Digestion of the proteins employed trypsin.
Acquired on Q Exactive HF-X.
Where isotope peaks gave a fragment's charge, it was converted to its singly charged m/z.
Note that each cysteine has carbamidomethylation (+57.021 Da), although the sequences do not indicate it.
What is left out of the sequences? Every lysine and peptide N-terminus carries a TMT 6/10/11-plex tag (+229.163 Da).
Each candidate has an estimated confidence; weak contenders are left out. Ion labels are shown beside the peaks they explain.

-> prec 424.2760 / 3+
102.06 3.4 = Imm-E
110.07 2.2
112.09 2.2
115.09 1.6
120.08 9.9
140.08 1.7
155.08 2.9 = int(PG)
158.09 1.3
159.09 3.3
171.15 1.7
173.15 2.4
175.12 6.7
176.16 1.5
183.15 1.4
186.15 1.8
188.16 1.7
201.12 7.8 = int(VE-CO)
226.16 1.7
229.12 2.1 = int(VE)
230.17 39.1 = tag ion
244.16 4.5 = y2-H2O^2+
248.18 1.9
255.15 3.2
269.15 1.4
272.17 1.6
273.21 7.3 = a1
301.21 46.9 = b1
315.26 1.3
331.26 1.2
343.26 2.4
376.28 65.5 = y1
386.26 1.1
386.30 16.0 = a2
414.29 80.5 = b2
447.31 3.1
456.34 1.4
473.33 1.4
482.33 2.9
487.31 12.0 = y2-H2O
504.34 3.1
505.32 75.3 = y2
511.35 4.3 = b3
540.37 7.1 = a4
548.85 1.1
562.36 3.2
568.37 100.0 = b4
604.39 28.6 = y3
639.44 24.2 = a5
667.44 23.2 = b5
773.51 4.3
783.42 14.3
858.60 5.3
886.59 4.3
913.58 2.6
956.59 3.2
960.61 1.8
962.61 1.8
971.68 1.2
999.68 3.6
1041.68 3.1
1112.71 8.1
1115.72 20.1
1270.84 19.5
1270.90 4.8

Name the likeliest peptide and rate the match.
AIPGVVEK
Match confidence: 0.99
Close rivals: none